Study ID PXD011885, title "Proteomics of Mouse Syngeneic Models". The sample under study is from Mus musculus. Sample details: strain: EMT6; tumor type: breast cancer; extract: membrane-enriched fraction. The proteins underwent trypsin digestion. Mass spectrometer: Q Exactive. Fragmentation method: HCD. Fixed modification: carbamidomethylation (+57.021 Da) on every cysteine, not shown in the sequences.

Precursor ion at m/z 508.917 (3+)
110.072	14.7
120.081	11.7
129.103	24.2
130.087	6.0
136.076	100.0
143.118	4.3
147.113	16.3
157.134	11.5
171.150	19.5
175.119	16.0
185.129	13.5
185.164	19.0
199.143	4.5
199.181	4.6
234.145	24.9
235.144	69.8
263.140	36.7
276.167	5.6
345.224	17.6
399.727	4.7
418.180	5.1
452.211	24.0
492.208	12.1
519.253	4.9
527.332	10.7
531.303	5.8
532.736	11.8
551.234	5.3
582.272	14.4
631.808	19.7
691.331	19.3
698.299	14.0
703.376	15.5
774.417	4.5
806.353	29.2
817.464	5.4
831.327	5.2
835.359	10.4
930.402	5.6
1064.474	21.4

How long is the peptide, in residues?
14 residues.

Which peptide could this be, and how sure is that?
- VYVVGTAHFSDDSK (high, 99%)

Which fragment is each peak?
110.072: imm. H | 120.081: imm. F | 129.103: y1-H2O | 130.087: y1-NH3 | 136.076: imm. Y | 147.113: y1 | 171.150: VV-CO internal | 199.143: VV internal | 234.145: y2 | 235.144: a2 | 263.140: b2 | 418.180: y7++ | 532.736: y10++ | 551.234: y5 | 582.272: y11++ | 631.808: y12++ | 698.299: y6 | 835.359: y7 | 1064.474: y10

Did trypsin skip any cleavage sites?
None.

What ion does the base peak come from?
m/z 136.076 represents imm. Y, namely the immonium ion of tyrosine.

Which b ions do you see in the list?
b2.

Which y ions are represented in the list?
y1, y2, y5, y6, y7, y10, y11 and y12.